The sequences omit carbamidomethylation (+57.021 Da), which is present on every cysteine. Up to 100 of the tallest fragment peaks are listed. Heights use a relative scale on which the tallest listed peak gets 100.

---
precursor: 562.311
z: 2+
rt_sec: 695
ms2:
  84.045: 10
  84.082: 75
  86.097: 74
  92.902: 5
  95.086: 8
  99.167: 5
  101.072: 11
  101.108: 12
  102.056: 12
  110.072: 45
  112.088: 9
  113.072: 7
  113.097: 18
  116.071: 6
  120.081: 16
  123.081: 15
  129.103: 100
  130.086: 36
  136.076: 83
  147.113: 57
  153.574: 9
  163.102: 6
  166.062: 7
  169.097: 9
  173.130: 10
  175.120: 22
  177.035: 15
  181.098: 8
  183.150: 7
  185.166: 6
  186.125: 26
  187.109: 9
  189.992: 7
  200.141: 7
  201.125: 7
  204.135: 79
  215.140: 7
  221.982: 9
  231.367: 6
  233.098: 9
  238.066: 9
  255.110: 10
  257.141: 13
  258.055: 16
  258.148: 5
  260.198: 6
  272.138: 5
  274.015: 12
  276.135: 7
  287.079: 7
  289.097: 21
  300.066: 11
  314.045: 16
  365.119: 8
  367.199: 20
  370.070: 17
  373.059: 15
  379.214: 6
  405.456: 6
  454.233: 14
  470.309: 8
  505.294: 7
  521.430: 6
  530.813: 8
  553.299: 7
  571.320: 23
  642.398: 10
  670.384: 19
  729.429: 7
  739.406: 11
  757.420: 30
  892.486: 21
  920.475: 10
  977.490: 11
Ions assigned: 129.103: y(1)-H2O, 136.076: immonium Y, 204.135: y(2), 84.082: immonium K-NH3, 147.113: y(1), 130.086: y(1)-NH3, 757.420: b(7), 186.125: y(2)-H2O, 571.320: b(5), 892.486: a(8), 367.199: y(3), 670.384: b(6), 454.233: y(4), 101.108: immonium K, 739.406: b(7)-H2O, 977.490: b(9), 255.110: b(2)-NH3, 920.475: b(8), 642.398: a(6), 112.088: immonium R-NH3, 187.109: y(2)-NH3, 729.429: a(7), 553.299: y(5), 379.214: b(7)^2, 272.138: b(2)
Leading candidate: DRVTVVSYGK
Certainty: high
Competing matches: none in contention
Modified residues: none
Formula: C49H82N14O16
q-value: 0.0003
Protein: Peptidoglycan-associated lipoprotein (pal, A0A0K2GBE8)
Residues: 165-174
Neutral mass: 1122.607 Da
Order not shown by the fragments: D1-R2, V3-V5

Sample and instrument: The material is from Nitrospira moscoviensis. Experimental condition: strain: M-1; genome: NZ_CP011801.1; material: cells; medium: NOB mineral salts medium with nitrite; setting: membrane bioreactor, steady state; extract: membrane protein fraction (DDM solubilised). Digest: trypsin. Acquisition was done on Q Exactive.